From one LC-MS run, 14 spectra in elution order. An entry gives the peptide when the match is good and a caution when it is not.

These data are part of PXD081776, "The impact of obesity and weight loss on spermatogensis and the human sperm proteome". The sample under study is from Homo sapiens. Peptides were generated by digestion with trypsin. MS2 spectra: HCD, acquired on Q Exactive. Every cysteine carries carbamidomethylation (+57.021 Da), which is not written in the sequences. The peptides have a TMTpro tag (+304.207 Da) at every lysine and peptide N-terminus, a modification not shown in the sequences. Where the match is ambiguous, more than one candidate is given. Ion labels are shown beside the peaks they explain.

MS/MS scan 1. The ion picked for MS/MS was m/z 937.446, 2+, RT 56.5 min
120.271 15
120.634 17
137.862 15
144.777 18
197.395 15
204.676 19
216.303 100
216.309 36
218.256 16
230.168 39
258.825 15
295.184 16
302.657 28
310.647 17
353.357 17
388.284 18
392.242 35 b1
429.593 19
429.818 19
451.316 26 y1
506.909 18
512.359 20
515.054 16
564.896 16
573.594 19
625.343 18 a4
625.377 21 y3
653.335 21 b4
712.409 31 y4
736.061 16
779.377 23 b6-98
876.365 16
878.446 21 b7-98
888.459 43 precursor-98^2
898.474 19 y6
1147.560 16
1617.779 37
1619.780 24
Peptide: SSSSGS[+79.9663]VGESSSK
Match probability: 85%
Could also be: SSS[+79.9663]SGSVGESSSK (5%)
Too few site-determining ions to place the modification firmly.
Species: Homo sapiens

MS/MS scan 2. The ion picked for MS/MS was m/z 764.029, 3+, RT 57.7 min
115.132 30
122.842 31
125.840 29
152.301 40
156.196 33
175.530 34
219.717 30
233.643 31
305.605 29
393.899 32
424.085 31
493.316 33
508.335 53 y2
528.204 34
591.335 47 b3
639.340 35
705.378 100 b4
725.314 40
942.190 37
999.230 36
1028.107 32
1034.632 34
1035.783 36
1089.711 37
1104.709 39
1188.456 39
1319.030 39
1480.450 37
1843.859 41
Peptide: GTQNPSQDQGNSPS[+79.9663]GK
Match probability: 30%
Could also be: GTQNPSQDQGNS[+79.9663]PSGK (20%); GTQNPS[+79.9663]QDQGNSPSGK (5%)
Too few site-determining ions to place the modification firmly.

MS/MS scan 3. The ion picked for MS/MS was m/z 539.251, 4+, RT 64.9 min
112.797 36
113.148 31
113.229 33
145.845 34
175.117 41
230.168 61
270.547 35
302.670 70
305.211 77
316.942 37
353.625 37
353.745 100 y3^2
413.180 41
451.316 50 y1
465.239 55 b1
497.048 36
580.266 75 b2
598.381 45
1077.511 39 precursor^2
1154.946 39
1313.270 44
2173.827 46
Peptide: CDSS[+79.9663]PDSAEDVRK
Match probability: 65%
Could also be: CDS[+79.9663]SPDSAEDVRK (15%); CDSSPDS[+79.9663]AEDVRK (10%)
Too few site-determining ions to place the modification firmly.

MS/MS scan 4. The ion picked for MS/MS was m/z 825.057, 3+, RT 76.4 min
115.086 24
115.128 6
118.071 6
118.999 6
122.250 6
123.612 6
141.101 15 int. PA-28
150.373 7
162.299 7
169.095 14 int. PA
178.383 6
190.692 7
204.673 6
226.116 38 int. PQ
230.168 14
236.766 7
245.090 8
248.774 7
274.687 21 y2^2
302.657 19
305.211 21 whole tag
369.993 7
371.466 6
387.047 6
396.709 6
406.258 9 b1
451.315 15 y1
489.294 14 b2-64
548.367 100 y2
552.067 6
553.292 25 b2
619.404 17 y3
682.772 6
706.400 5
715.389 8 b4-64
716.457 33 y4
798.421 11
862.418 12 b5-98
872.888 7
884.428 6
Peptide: TM[+15.9949]PET[+79.9663]PTGDSDPQPAPK
Match probability: 80%
Could also be: TM[+15.9949]PETPTGDS[+79.9663]DPQPAPK (5%)
Too few site-determining ions to place the modification firmly.
Species: Homo sapiens

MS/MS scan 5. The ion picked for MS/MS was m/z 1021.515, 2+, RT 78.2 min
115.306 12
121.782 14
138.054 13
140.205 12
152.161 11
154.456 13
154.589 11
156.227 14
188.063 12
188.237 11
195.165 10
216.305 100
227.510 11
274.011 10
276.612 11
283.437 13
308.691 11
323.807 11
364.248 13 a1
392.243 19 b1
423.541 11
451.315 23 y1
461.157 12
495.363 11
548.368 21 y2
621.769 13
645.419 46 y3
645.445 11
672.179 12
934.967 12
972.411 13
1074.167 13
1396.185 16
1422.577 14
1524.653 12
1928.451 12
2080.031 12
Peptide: SPGS[+79.9663]PVGEGTGSPPK
Match probability: 60%
Could also be: SPGSPVGEGTGS[+79.9663]PPK (20%)
Too few site-determining ions to place the modification firmly.
Species: Homo sapiens

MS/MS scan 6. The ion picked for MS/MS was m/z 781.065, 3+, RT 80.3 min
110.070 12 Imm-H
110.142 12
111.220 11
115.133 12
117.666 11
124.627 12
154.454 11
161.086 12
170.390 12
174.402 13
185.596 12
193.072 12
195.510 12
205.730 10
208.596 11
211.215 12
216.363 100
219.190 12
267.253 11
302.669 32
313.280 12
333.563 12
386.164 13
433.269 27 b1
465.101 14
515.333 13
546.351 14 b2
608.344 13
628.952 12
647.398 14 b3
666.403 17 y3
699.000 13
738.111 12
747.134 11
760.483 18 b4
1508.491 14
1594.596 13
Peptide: QITIPS[+79.9663]QEQEHSQK
Match probability: 85%
Could also be: QITIPSQEQEHS[+79.9663]QK (5%)
Too few site-determining ions to place the modification firmly.
Species: Homo sapiens

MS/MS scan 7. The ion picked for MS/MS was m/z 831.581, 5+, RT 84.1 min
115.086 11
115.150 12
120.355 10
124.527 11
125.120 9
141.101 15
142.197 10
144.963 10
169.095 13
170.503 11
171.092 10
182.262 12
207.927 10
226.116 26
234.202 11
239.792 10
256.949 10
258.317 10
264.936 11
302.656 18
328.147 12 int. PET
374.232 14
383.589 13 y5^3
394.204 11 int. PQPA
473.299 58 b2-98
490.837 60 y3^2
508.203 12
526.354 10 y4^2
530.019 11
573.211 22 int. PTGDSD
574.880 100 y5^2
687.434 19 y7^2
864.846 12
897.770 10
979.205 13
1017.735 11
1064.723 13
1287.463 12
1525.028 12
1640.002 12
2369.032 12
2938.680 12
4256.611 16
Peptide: S[+79.9663]VPCDSNEANEM[+15.9949]M[+15.9949]PETPTGDSDPQPAPKK
Match probability: 55%

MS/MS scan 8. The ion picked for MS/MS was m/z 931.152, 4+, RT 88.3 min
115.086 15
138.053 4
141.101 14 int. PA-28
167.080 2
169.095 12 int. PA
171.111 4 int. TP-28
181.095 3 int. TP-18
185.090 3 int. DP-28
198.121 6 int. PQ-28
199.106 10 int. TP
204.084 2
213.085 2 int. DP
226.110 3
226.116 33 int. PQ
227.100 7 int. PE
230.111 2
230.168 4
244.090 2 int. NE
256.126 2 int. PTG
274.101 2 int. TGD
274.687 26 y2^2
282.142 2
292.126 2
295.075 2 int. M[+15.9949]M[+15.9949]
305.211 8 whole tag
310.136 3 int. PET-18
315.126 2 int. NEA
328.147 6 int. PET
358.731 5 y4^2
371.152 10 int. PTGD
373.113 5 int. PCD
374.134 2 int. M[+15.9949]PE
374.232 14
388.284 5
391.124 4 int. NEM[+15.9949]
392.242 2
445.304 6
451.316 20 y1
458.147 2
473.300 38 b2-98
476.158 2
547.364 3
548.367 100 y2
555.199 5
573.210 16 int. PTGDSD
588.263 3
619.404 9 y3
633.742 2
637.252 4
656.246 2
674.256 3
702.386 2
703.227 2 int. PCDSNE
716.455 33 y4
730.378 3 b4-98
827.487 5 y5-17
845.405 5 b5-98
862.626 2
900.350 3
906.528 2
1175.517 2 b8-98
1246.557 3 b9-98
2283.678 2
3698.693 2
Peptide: S[+79.9663]VPCDSNEANEM[+15.9949]M[+15.9949]PETPTGDSDPQPAPK
Match probability: 85%
Species: Homo sapiens

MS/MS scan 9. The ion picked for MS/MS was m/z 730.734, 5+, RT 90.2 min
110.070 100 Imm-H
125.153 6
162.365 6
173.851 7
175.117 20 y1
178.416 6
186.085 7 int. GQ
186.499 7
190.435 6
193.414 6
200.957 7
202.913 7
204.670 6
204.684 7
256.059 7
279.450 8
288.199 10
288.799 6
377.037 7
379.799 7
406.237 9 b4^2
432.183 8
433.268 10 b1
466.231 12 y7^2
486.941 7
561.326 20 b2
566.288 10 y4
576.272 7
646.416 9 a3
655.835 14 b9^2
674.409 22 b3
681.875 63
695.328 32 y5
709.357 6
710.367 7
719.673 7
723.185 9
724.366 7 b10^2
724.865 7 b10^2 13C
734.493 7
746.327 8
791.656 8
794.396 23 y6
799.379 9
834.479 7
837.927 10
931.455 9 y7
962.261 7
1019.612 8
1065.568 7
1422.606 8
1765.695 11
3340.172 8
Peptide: QQLHGQEQGHHGQEEQGLS[+79.9663]PEHVEVYER
Match probability: 90%
Species: Homo sapiens

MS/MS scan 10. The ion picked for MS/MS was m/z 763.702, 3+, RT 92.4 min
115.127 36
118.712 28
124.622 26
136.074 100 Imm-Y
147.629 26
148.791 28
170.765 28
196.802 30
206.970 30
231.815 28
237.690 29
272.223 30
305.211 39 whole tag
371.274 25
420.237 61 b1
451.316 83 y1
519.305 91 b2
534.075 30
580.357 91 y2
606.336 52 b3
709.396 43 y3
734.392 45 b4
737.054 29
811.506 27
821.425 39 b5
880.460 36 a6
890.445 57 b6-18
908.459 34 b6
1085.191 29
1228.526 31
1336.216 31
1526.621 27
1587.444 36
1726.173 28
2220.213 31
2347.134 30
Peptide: DVSQSSIYS[+79.9663]QTEEK
Match probability: 60%
Could also be: DVSQSSIYSQT[+79.9663]EEK (20%); DVSQSSIY[+79.9663]SQTEEK (15%)
Too few site-determining ions to place the modification firmly.
Species: Homo sapiens

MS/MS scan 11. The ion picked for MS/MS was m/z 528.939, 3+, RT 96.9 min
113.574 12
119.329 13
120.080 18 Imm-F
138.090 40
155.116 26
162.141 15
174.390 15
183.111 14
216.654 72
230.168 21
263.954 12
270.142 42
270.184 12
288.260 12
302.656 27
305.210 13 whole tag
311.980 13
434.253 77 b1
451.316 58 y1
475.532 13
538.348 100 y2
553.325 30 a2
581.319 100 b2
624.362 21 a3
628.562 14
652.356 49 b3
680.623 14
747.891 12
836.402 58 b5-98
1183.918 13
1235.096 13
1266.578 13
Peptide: EFADS[+79.9663]ISK
Match probability: 99%
Species: Homo sapiens

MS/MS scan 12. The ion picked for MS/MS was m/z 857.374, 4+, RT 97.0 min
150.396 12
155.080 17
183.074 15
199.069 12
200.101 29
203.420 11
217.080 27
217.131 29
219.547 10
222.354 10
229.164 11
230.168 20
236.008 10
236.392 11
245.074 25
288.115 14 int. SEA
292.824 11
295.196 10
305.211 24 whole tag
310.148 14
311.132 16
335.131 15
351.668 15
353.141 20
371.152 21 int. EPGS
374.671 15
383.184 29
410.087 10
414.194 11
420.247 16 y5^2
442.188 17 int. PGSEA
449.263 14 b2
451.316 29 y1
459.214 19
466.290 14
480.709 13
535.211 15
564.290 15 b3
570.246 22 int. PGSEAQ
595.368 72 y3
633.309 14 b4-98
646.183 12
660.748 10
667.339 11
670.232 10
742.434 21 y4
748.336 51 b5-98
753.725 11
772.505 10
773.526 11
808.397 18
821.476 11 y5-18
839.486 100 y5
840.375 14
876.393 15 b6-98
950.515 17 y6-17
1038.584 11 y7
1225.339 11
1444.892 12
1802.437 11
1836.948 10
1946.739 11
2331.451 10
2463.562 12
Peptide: SGDS[+79.9663]DQTDEDGEPGSEAQAQAQPFGSK
Match probability: 90%
Species: Homo sapiens

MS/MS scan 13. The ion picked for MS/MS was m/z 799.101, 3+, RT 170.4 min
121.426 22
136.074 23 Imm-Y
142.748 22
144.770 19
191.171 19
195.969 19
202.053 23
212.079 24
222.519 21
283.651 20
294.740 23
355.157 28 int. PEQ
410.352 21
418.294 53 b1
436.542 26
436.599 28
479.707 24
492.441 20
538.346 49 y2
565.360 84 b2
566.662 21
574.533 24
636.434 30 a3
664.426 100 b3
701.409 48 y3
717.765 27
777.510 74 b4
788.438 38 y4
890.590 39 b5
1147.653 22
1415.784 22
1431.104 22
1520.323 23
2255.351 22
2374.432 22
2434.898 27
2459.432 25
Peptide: LFVLLPEQS[+79.9663]PVSYSK
Match probability: 99%
Species: Homo sapiens

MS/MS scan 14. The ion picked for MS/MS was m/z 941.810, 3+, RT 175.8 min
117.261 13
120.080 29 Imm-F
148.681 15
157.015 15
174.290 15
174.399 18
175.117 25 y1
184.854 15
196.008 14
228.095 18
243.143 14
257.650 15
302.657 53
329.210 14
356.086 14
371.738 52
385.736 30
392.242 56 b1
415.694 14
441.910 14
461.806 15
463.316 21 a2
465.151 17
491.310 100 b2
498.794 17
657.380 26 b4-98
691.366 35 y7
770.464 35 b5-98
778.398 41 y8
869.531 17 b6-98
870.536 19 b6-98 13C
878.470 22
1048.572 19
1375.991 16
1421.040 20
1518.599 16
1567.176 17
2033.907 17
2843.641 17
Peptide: SVPS[+79.9663]LVGSVSSAFSSGLVSGTSSALR
Match probability: 90%
Species: Homo sapiens